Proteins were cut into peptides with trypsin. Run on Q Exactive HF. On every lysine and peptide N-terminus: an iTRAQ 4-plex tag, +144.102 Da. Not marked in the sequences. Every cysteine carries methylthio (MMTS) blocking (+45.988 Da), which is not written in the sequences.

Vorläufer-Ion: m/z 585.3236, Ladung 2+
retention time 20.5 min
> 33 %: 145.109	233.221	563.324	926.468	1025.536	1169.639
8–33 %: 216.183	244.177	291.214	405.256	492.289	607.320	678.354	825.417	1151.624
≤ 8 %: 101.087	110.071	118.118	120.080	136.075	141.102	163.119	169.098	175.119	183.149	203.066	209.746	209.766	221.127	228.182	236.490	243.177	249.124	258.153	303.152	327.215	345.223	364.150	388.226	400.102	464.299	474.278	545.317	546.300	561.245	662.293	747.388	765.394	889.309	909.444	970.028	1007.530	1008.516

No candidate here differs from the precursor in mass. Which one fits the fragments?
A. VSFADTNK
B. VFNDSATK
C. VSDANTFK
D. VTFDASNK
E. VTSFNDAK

D; VTFDASNK.

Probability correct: 99%
Assignments: {"y1": 291.214, "y2": 405.256, "y4": 563.324, "y6": 825.417, "y7": 926.468, "b1": 244.177, "b2": 345.223, "b3": 492.289, "b4": 607.320, "b5": 678.354, "b6": 765.394, "y2-NH3": 388.226, "y4-H2O": 545.317, "y4-NH3": 546.300, "y7-NH3": 909.444, "b2-H2O": 327.215, "b3-H2O": 474.278, "a1": 216.183, "a3": 464.299, "prec": 1169.639, "TF-CO internal": 221.127, "TF internal": 249.124, "TFD internal": 364.150, "immonium F": 120.080, "tag ion": 145.109}